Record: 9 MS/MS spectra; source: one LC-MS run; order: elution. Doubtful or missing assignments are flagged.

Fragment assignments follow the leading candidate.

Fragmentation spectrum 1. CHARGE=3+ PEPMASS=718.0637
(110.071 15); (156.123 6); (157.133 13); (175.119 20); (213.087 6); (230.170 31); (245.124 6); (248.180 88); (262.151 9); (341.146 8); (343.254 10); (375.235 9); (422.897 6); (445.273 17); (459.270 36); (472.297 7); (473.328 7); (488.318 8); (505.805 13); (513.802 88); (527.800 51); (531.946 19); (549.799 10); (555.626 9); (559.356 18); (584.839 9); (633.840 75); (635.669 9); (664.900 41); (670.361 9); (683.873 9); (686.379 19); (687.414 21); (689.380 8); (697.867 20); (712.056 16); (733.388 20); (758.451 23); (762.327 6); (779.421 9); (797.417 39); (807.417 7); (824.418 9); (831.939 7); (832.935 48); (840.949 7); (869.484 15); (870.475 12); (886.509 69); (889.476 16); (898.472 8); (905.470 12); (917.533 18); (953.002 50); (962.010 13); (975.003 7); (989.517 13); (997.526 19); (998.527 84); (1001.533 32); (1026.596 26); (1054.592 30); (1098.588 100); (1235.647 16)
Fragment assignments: {"y1": 175.119, "y9": 1001.533, "y10": 1098.588, "y10 2+": 549.799, "y14 2+": 733.388, "y17 2+": 840.949, "b16 2+": 797.417, "y12-NH3": 1235.647, "y17-H2O 2+": 831.939, "parent-NH3 3+": 712.056, "intact tag": 230.170}
Call: [+229.1629]-AGLSAGRGGPPPGAMSRNLR isolated at M+1 (very weak)

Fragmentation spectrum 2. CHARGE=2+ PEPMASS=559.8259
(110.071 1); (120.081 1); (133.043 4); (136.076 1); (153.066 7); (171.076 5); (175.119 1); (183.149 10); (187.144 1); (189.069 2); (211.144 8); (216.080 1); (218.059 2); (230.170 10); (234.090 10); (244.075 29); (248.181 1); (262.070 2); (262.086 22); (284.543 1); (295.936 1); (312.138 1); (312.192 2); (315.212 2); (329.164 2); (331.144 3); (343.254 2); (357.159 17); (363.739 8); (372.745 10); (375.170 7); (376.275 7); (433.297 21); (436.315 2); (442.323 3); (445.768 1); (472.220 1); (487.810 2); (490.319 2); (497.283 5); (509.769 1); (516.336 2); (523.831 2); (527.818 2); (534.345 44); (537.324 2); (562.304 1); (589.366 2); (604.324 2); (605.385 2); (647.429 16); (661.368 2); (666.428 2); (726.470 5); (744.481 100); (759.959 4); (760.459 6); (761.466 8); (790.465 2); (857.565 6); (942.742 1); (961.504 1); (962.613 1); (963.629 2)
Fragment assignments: {"y1": 376.275, "y2": 433.297, "y3": 534.345, "y4": 647.429, "y5": 744.481, "y5 2+": 372.745, "y6": 857.565, "b2": 262.086, "b3": 375.170, "b4": 472.220, "y3-H2O": 516.336, "y4-H2O 2+": 315.212, "y5-H2O": 726.470, "y5-H2O 2+": 363.739, "b2-H2O": 244.075, "b3-H2O": 357.159, "a1": 133.043, "a2": 234.090, "internal-LP-CO": 183.149, "internal-LP": 211.144, "internal-TLP": 312.192, "intact tag": 230.170}
Call: C[+57.0215]TLPLTGK[+229.1629] (very strong)
Molecular formula: C46[13C]4H88N11[15N]O14S
Theoretical neutral mass: 1117.6368 Da
Error: +0.4 ppm
Share of listed intensity explained: 78%
Bonds covered: 6 of 7
From protein: Succinyl-CoA:3-ketoacid-coenzyme A transferase (OXCT1, A0ABI7Z1F6)
Stretches of unproven order: C1-T2

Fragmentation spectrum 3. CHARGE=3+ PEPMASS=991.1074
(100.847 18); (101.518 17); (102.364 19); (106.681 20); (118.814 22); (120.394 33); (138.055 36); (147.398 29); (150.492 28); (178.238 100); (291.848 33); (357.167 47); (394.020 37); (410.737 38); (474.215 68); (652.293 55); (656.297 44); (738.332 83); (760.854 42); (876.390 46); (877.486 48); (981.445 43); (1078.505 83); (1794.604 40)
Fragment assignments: {"y5": 652.293, "y8": 981.445, "y9": 1078.505, "b3": 656.297, "b4 2+": 357.167, "b5": 876.390, "b6 2+": 474.215, "b11 2+": 738.332}
Call: [+229.1629]-C[+57.0215]HEGYALQDDGVSC[+57.0215]APTVEYPC[+57.0215]GR isolated at M+1 (strong)
Molecular formula: C121[13C]4H189N34[15N]O43S3
Theoretical neutral mass: 2969.2945 Da
Share of listed intensity explained: 46%
Bonds covered: 8 of 23
From protein: Coagulation factor VII (F7, A0ABI7Z6F5)
Stretches of unproven order: C1-E3, L7-G11, V12-A15, T17-E19, Y20-R24

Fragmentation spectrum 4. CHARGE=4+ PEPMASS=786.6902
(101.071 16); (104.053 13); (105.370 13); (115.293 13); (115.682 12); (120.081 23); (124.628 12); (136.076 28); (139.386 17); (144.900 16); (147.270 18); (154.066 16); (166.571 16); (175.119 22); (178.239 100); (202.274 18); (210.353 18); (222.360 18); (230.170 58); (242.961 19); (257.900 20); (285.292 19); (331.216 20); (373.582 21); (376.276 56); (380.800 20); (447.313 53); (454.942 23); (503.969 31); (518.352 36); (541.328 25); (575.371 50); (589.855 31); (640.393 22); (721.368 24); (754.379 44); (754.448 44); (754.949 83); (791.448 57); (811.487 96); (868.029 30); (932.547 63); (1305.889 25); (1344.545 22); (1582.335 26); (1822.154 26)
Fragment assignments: {"y1": 376.276, "y2": 447.313, "y3": 518.352, "y4": 575.371, "y6": 791.448, "b7 2+": 640.393, "b9 2+": 754.949, "b10 2+": 811.487, "b10 3+": 541.328, "b11 2+": 868.029, "b12 2+": 932.547, "Imm-Q": 101.071, "intact tag": 230.170}
Call: [+229.1629]-ALHK[+229.1629]ELETQLLEQC[+57.0215]TVDTGAAK[+229.1629] isolated at M+1 (strong)
Molecular formula: C128[13C]12H235N32[15N]3O43S
Theoretical neutral mass: 3141.7312 Da
Share of listed intensity explained: 45%
Bonds covered: 10 of 21
From protein: Actin related protein 10 (ACTR10, A0ABI7XXD6)
Stretches of unproven order: A1-E7, T8-Q9, Q13-V16, D17-T18

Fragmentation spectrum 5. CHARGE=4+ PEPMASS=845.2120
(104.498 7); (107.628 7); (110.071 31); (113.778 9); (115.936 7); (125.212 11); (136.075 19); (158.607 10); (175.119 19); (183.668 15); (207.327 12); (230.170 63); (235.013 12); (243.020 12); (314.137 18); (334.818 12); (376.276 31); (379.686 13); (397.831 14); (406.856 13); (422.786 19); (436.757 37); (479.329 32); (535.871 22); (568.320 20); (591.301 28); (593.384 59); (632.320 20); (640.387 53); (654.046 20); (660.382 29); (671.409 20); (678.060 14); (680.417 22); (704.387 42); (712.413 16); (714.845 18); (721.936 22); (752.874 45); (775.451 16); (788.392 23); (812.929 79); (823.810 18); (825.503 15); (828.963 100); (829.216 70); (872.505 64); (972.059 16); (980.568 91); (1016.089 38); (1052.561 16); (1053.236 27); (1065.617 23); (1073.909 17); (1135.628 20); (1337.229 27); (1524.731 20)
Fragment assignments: {"y1": 175.119, "y7": 1135.628, "y7 2+": 568.320, "y9 2+": 660.382, "y13 2+": 980.568, "y13 3+": 654.046, "y14 2+": 1016.089, "y15 2+": 1065.617, "y20 2+": 1337.229, "b3": 591.301, "b4": 704.387, "y13-NH3 2+": 972.059, "b4-CH4SO": 640.387, "parent-CH4SO 4+": 828.963, "internal-PTD": 314.137, "internal-PAK[+229.1629]DAI": 825.503, "intact tag": 230.170, "parent-CH4SO 4+ isotope": 829.216}
Call: [+229.1629]-DM[+15.9949]VLPTDTEVAPAK[+229.1629]DAIPFK[+229.1629]ETER isolated at M+1 (strong)
Molecular formula: C141[13C]12H249N32[15N]3O47S
Theoretical neutral mass: 3375.8204 Da
Share of listed intensity explained: 45%
Bonds covered: 8 of 23
From protein: Microtubule-associated protein (MAP4, A0ABI8AQJ9)
Stretches of unproven order: D1-V3, P5-E9, P12-D15, A16-I17, P18-E23

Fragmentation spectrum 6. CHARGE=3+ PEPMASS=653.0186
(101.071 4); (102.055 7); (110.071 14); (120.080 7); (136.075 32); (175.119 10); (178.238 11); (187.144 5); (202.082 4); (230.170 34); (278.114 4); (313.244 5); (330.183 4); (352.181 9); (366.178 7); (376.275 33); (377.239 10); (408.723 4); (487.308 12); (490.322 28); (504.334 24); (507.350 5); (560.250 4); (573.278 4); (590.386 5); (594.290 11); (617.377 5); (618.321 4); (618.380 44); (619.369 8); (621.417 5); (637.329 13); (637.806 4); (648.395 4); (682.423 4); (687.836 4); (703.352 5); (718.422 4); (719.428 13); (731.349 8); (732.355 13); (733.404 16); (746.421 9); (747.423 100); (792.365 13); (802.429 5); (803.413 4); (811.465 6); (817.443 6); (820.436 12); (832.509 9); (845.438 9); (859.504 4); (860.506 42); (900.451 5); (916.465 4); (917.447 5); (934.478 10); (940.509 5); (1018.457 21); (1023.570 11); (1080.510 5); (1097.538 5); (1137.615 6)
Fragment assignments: {"y1": 376.275, "y2": 504.334, "y4": 733.404, "y5": 820.436, "y6": 934.478, "y7": 1097.538, "b1": 377.239, "b2": 490.322, "b3": 618.380, "b4": 747.423, "b5": 860.506, "b6": 1023.570, "b7": 1137.615, "y2-NH3": 487.308, "y5-H2O": 802.429, "y5-NH3": 803.413, "y6-H2O": 916.465, "y6-NH3": 917.447, "y7-NH3": 1080.510, "a3": 590.386, "a4": 719.428, "a5": 832.509, "internal-NS": 202.082, "internal-YN": 278.114, "Imm-Q": 101.071, "Imm-E": 102.055, "Imm-F": 120.080, "Imm-Y": 136.075, "intact tag": 230.170}
Call: [+229.1629]-FLQEIYNSNN[+0.9840]QK[+229.1629] (very strong)
Molecular formula: C82[13C]8H139N19[15N]2O27
Theoretical neutral mass: 1956.0358 Da
Error: -1.0 ppm
Share of listed intensity explained: 66%
Bonds covered: 10 of 11
From protein: Fibrinogen C-terminal domain-containing protein (FGG, A0ABI7YZQ5)
Stretches of unproven order: N9-N10

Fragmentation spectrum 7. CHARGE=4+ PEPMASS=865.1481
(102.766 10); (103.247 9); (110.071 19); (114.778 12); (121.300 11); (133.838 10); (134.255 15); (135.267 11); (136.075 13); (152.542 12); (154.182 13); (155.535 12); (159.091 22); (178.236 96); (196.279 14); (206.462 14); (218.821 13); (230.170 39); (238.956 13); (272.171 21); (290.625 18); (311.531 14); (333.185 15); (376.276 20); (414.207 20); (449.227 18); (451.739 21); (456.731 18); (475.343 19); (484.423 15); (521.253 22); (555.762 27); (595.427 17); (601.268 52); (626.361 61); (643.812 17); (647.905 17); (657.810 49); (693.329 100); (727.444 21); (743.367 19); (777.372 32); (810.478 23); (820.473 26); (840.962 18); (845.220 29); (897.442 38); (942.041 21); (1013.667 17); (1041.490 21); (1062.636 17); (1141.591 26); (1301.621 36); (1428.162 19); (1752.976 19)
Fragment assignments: {"y2": 272.171, "y6": 626.361, "y8": 810.478, "y11": 1141.591, "y12": 1301.621, "b6 2+": 456.731, "b7": 1041.490, "b7 2+": 521.253, "b8 2+": 601.268, "b9 2+": 657.810, "b10 2+": 693.329, "b12-H2O 2+": 777.372, "Imm-H": 110.071, "Imm-W": 159.091, "intact tag": 230.170}
Call: [+229.1629]-GIHSC[+57.0215]QEC[+57.0215]LAVSPAC[+57.0215]AWC[+57.0215]SDEALPLGSPR (strong)
Molecular formula: C142[13C]4H230N41[15N]O47S4
Theoretical neutral mass: 3456.5886 Da
Error: -7.3 ppm
Share of listed intensity explained: 42%
Bonds covered: 10 of 28
Stretches of unproven order: G1-Q6, V11-W17, S19-E21, A22-L23, P24-S27, P28-R29

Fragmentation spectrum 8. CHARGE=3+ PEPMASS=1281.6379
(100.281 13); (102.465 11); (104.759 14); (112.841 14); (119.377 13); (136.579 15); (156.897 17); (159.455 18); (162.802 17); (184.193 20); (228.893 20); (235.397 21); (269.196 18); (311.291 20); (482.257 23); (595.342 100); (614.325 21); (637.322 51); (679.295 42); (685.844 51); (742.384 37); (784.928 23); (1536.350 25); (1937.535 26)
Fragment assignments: {"y5": 614.325, "b2": 482.257, "b3": 595.342, "b9 2+": 637.322, "b10 2+": 685.844, "b11 2+": 742.384, "internal-PPPEEE": 679.295}
Call: [+229.1629]-DHLPPPEEEPLILMC[+57.0215]GPPPMIQYAC[+57.0215]LPNLDR isolated at M+1 (weak)

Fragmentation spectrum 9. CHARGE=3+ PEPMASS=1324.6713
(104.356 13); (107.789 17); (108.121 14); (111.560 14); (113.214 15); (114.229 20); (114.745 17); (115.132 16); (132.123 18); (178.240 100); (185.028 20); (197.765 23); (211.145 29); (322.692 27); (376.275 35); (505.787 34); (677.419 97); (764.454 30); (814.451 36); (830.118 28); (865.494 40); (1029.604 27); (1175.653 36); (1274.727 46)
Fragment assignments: {"y1": 376.275, "y4": 677.419, "y5": 764.454, "y6": 865.494, "b5": 814.451, "b8": 1175.653, "b9": 1274.727, "internal-PL": 211.145}
Call: [+229.1629]-IEDNLITFVC[+57.0215]ETATSSC[+57.0215]PLIYLDGYTSPGFK[+229.1629] isolated at M+2 (weak)

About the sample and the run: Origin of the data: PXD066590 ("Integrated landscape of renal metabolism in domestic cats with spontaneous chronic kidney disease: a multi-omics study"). Sample organism: Felis catus. The sample: material: kidney medulla. The proteins underwent trypsin digestion. For these measurements the instrument was Orbitrap Fusion Lumos.